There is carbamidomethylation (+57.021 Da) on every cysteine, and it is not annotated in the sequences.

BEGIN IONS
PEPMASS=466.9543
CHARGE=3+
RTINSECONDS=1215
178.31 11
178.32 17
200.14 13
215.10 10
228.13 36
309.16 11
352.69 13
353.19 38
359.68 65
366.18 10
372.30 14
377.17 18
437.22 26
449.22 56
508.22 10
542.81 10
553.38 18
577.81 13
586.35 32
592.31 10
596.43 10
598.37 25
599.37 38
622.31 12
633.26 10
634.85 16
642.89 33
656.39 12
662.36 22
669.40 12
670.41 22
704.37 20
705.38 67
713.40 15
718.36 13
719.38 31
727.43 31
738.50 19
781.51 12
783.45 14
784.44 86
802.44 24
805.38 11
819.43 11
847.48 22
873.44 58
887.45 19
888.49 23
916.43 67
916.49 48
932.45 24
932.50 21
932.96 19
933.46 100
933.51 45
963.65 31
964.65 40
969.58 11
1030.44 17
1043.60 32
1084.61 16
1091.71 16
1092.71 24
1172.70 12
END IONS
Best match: YQQKPGKVPKLL (0.99)
Modified residues: none
Chemical formula: C66H111N17O16
Cleavages seen: 8 of 11
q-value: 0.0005
Source protein: Immunoglobulin kappa variable 1-27 (IGKV1-27, A0A075B6S5)
Residues the ladder does not order: Y1-Q2, K4-P5, V8-P9
Peak labels:
964.65: z9+H
642.89: c11++
586.35: c10++
1043.60: c9
719.38: c6
963.65: z9
437.22: c3
1092.71: z10+H
662.36: c5
847.48: c7
738.50: z7
553.38: z5
1091.71: z10
309.16: c2

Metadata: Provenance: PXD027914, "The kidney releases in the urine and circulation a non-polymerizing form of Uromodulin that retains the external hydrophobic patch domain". The sample was taken from Homo sapiens. The sample: method: Orbitrap Fusion Lumos, chymotrypsin digest, EThcD. Digested with chymotrypsin. Fragmentation was carried out by EThcD.